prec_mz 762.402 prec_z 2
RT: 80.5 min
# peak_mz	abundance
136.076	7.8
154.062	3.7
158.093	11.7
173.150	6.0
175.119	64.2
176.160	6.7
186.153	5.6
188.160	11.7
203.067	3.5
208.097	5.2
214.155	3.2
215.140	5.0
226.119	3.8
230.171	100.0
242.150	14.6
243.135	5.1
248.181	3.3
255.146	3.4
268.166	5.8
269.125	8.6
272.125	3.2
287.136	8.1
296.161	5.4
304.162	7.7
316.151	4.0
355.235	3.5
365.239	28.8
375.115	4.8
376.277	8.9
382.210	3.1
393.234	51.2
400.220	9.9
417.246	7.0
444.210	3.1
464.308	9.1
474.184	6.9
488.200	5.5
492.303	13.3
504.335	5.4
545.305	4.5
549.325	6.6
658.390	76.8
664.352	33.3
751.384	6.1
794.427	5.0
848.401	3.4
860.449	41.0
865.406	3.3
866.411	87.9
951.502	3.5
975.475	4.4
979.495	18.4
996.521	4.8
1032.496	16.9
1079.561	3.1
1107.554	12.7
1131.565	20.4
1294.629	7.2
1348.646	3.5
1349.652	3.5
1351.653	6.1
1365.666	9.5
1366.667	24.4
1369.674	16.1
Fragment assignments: 136.076: imm Y; 158.093: y1-17; 175.119: y1; 203.067: int(DS); 214.155: int(LQ-28); 215.140: int(LE-28); 230.171: intact tag; 242.150: int(LQ); 243.135: int(LE); 272.125: int(VGD); 287.136: y2-17; 304.162: y2; 316.151: int(SDL); 355.235: int(LQL); 365.239: a1; 375.115: int(GDSD); 393.234: b1; 400.220: y3-17; 417.246: y3; 444.210: int(SDLQ); 464.308: a2; 492.303: b2; 545.305: y4; 549.325: b3; 658.390: y5; 664.352: b4; 751.384: b5; 848.401: b6-18; 860.449: y7; 866.411: b6; 951.502: a7; 975.475: y8; 979.495: b7; 1032.496: y9; 1079.561: a8; 1107.554: b8; 1131.565: y10
Leading candidate: [TMT6plex]-YVGDSDLQLER (prob. 0.99)
Mods: a TMT 6/10/11-plex tag on the N-terminus | Formula: C63[13C]4H107N16[15N]O23 | Calculated mass: 1522.7830 Da | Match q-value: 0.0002 | Species: Mus musculus | Neutral mass: 1522.789 Da

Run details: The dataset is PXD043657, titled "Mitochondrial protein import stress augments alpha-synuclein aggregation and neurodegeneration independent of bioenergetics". Organism(s): Mus musculus. Conditions of this sample: material: spinal cord, Triton X-100 insoluble fraction; extract: 0.5% Triton X-100 insoluble fraction. For digestion, trypsin was used. Which instrument? Orbitrap Fusion Lumos.